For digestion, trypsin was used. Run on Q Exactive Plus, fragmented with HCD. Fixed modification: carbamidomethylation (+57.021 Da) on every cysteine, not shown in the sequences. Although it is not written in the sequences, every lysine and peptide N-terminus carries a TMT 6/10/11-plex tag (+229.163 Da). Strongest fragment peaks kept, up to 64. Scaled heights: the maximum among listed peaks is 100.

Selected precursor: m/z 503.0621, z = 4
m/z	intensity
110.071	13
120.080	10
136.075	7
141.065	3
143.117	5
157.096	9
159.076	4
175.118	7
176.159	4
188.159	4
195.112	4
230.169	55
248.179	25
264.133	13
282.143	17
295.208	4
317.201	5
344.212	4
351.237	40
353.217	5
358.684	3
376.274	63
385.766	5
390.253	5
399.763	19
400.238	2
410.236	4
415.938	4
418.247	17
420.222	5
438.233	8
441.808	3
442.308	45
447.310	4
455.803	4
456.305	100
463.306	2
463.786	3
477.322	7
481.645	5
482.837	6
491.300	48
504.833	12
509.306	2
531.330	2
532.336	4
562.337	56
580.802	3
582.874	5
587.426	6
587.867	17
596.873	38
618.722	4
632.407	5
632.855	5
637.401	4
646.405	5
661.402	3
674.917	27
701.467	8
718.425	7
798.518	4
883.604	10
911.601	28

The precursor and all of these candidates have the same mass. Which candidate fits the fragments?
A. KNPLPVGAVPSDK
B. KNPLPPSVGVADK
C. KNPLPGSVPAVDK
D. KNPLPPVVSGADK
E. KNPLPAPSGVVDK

Candidate B.

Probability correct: 0.99
Interpreted peaks: 456.31 -> b4^2+, 376.27 -> y1, 562.34 -> y3, 230.17 -> intact tag, 491.30 -> y2, 351.24 -> b2^2+, 596.87 -> b7^2+, 911.60 -> b4, 674.92 -> b9^2+, 399.76 -> b3^2+, 282.14 -> internal PPS, 587.87 -> b7-H2O^2+, 264.13 -> internal PPS-H2O, 504.83 -> b5^2+, 883.60 -> a4, 157.10 -> internal VG, 438.23 -> internal PPSVG, 701.47 -> b2, 718.43 -> y5, 587.43 -> b1, 646.41 -> b8^2+, 798.52 -> b3, 195.11 -> internal PP, 637.40 -> b8-H2O^2+, 661.40 -> y4